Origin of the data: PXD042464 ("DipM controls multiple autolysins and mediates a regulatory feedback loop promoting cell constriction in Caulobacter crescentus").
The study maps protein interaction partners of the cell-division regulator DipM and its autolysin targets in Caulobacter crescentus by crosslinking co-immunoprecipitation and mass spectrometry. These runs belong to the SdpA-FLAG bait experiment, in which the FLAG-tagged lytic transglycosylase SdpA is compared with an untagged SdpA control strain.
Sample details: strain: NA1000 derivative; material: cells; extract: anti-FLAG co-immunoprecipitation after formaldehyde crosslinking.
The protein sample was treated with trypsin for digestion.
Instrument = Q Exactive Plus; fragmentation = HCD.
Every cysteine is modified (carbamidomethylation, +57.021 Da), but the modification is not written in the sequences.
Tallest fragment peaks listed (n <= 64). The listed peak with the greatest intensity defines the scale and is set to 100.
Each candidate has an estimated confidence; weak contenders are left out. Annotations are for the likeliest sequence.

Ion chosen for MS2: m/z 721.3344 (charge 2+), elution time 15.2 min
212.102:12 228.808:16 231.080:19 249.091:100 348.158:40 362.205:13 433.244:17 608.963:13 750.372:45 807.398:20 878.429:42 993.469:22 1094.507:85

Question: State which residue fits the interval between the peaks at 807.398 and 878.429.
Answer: It works out to 71.031, which fits alanine (A) (residue mass 71.037).

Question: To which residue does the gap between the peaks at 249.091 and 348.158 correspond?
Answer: Observed difference: 99.067. Matching residue: valine (V). Residue mass: 99.068.

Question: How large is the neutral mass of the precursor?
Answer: The calculation (m/z − 1.00728) × 2 returns 1440.654 Da.

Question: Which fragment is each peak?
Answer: 362.205: y3 +NTK, 433.244: y4 +A, 750.372: y7 +PGY, 807.398: y8 +G, 878.429: y9 +A, 993.469: y10 +D, 1094.507: y11 +T, 249.091: b2 +M[Oxidation]T, 348.158: b3 +V, 231.080: b2-H2O, 212.102: internal-GPG

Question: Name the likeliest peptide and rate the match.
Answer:
#1 M[Oxidation]TVTDAGPGYANTK (prob. 99%)

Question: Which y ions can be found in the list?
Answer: y3, y4, y7, y8, y9, y10 and y11.

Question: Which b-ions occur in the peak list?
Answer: b2 and b3.